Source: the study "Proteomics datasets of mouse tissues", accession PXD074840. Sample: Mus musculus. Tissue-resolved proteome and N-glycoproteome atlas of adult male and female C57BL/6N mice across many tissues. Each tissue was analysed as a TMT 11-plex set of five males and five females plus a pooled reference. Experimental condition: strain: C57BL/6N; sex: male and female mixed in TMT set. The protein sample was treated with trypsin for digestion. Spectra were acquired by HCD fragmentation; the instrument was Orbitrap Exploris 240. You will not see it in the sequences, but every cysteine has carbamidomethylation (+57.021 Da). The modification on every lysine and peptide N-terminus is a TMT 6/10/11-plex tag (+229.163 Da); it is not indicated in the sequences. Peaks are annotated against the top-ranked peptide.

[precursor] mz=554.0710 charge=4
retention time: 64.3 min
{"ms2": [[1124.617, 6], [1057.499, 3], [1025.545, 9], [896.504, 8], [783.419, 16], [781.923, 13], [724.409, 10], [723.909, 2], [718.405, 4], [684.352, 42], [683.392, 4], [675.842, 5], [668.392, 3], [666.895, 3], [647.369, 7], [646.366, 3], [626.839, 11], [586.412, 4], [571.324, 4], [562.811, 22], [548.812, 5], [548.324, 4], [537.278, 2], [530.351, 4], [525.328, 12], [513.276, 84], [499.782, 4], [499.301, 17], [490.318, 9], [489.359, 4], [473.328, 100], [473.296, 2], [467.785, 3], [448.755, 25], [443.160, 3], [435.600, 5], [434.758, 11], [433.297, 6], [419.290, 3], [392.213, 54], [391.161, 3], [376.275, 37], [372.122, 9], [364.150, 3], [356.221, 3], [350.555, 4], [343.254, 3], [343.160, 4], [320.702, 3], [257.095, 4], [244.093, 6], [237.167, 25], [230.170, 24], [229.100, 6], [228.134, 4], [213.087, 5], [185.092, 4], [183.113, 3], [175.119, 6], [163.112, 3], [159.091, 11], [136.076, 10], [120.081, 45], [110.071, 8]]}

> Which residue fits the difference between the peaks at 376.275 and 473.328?
Observed 97.053, residue mass 97.053, matched to proline (P).

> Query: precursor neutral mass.
2212.255 Da, the result of (m/z minus 1.00728) times 4.

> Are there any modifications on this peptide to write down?
None.

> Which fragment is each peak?
ion	m/z
y1	376.28
y2	473.33
y2^2	237.17
y3	586.41
b1	343.25
b4	668.39
b5	783.42
b5^2	392.21
b6	896.50
b6^2	448.76
b7	1025.55
b7^2	513.28
b8	1124.62
b8^2	562.81
b9^2	626.84
b10^2	684.35
b10-17^2	675.84
internal VQ	228.13
internal QD	244.09
internal VQD	343.16
internal QDF	391.16
immonium H	110.07
immonium F	120.08
cleaved tag	230.17

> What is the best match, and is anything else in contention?
ITSHDIEVQDFLIPK, probability 99%

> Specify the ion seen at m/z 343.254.
The peak at m/z 343.254 is assigned to b1, which represents the first residue (I), charge 1+.